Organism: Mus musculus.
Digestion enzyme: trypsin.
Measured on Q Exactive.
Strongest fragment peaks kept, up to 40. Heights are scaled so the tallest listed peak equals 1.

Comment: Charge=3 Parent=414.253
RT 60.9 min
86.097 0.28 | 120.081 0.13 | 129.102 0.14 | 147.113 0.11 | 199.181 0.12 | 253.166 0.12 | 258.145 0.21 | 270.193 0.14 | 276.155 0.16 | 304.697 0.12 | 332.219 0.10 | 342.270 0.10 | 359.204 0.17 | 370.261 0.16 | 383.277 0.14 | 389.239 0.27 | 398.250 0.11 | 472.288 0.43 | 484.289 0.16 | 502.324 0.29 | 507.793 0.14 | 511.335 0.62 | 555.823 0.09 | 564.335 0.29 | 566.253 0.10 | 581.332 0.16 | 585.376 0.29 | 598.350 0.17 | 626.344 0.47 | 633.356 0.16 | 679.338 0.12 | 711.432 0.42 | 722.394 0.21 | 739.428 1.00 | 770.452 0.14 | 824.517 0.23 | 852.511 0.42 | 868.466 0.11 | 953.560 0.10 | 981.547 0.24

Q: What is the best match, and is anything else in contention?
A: RLAGIPMLLEK
Match probability: 99%
Runners-up: n/a

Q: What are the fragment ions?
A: L/I immonium at 86.097, y1-H2O at 129.102, y1 at 147.113, b2-NH3 at 253.166, y2-H2O at 258.145, b2 at 270.193, y2 at 276.155, b6++ at 304.697, y3 at 389.239, b4 at 398.250, y4 at 502.324, b5 at 511.335, a7 at 711.432, b7-NH3 at 722.394, b7 at 739.428, a8 at 824.517, b8 at 852.511

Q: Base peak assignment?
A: The peak at m/z 739.428 is assigned to b7, which represents the first 7 residues (RLAGIPM), charge 1+.

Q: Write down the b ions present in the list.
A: b2, b4, b5, b6, b7 and b8.

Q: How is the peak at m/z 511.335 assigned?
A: m/z 511.335, ion b5, the first 5 residues (RLAGI), charge 1+.